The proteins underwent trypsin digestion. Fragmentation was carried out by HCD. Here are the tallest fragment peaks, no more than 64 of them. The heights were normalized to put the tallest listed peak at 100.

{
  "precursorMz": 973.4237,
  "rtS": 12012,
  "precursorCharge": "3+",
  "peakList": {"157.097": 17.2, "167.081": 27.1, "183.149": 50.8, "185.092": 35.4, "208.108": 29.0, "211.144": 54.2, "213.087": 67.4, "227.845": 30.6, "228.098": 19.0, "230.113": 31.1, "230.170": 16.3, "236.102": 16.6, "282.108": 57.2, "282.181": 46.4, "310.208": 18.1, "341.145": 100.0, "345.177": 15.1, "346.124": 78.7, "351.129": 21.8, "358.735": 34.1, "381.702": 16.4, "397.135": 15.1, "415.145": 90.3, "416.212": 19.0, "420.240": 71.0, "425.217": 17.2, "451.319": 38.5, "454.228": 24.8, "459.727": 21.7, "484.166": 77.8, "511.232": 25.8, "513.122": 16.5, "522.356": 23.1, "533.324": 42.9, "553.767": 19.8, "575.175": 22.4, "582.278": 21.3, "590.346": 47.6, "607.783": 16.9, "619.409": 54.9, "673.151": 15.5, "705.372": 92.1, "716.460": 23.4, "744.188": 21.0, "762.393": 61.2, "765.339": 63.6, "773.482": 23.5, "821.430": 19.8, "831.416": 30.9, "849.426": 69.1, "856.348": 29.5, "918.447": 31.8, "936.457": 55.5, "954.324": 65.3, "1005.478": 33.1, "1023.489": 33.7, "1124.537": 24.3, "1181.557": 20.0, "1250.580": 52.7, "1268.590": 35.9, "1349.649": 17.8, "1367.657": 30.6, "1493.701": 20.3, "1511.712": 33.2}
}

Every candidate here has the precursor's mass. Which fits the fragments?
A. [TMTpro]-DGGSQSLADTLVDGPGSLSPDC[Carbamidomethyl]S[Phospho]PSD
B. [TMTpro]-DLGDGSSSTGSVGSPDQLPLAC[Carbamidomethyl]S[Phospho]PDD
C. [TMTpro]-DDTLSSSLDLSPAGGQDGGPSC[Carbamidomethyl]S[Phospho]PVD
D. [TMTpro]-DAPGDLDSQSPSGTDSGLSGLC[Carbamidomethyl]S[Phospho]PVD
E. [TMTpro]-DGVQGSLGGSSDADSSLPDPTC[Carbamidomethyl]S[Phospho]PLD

The peptide is [TMTpro]-DLGDGSSSTGSVGSPDQLPLAC[Carbamidomethyl]S[Phospho]PDD (B). Matching the b and y ions to the spectrum gives 1 for A, 18 for B, 1 for C, 1 for D and 1 for E.

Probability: 99%
Fragment ions:
- int(VG), 157.097
- int(SP-H2O), 167.081
- int(LP-CO), 183.149
- int(SP), 185.092
- int(LP), 211.144
- int(PD), 213.087
- int(PLA), 282.181
- int(PDQ), 341.145
- int(TGSV), 345.177
- y3+, 346.124
- y4-H3PO4+, 415.145
- b1+, 420.240
- int(PDQL), 454.228
- y4+, 513.122
- b2+, 533.324
- y5-H3PO4+, 575.175
- b3+, 590.346
- y5+, 673.151
- b4+, 705.372
- y6+, 744.188
- b5+, 762.393
- a6+, 821.430
- b6-H2O+, 831.416
- b6+, 849.426
- y8-H3PO4+, 856.348
- b7-H2O+, 918.447
- b7+, 936.457
- y8+, 954.324
- b8-H2O+, 1005.478
- b8+, 1023.489
- b9+, 1124.537
- b10+, 1181.557
- b11-H2O+, 1250.580
- b11+, 1268.590
- b12-H2O+, 1349.649
- b12+, 1367.657
- b14-H2O+, 1493.701
- b14+, 1511.712